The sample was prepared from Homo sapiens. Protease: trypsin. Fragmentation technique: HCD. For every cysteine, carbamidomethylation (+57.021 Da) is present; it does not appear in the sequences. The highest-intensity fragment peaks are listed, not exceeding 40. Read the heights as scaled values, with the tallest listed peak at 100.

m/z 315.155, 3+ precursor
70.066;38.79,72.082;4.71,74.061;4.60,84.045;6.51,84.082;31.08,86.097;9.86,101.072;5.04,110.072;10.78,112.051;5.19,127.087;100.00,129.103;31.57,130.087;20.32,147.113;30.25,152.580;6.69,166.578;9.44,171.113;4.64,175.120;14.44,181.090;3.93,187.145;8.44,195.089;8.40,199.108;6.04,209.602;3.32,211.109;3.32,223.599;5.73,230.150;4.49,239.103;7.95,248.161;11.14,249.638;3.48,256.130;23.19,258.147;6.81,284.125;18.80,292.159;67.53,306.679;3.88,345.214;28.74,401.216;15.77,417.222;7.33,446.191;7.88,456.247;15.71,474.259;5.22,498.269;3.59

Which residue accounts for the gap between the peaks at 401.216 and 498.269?
The spacing of 97.053 matches proline (P), whose residue mass is 97.053.

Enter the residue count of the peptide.
The peptide has 9 residues.

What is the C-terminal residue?
Arginine (R).

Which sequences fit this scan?
HGHGGPPER
How sure: secure

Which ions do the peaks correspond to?
70.066 Imm-P
401.216 y3
175.120 y1
110.072 Imm-H
166.578 b3(2+)
195.089 b2
446.191 b5
84.045 Imm-E-H2O
223.599 b5(2+)
498.269 y4
249.638 y4(2+)

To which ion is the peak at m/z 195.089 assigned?
The signal at m/z 195.089 is annotated b2: the first 2 residues (HG), charge 1+.

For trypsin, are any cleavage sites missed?
No site was missed.

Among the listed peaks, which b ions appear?
b2, b3 and b5.

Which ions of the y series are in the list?
y1, y3 and y4.